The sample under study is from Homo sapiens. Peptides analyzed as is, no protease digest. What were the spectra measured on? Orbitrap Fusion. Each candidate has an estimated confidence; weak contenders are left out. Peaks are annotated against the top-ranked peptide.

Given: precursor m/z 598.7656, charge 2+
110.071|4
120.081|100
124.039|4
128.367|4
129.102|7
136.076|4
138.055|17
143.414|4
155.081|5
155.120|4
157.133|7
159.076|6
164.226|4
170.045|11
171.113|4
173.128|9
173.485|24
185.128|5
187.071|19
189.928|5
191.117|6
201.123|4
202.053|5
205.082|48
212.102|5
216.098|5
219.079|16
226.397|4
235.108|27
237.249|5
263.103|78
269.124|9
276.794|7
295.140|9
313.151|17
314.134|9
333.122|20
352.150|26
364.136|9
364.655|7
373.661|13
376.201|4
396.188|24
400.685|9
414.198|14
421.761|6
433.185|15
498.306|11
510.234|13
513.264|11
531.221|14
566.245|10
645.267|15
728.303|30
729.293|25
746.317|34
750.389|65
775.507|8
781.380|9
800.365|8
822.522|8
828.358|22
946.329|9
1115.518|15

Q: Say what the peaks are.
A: y2 +DA (205.082); y3 +F (352.150); b2 +AM(+15.99) (219.079); b3 +N (333.122); b5 +PT (531.221); b6 +N (645.267); b7 +T (746.317); y2-H2O (187.071); b2-CH4SO (155.081); b3-CH4SO (269.124); b7-H2O (728.303); b7-NH3 (729.293); b8-CH4SO (781.380); b8-NH3 (828.358); internal NPT-H2O (295.140); internal NPT (313.151); internal PTNT (414.198); internal PTNTV (513.264); immonium F (120.081)

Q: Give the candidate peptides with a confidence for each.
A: AM(+15.99)NPTNTVFDA
How sure: secure

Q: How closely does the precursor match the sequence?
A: The calculated m/z is 598.7662, so the error is -1.1 ppm.

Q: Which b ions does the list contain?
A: b2, b3, b5, b6 and b7.

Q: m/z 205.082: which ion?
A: It is y2 at m/z 205.082: the last 2 residues (DA), charge 1+.

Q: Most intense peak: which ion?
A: The signal at m/z 120.081 corresponds to immonium F, namely the immonium ion of phenylalanine.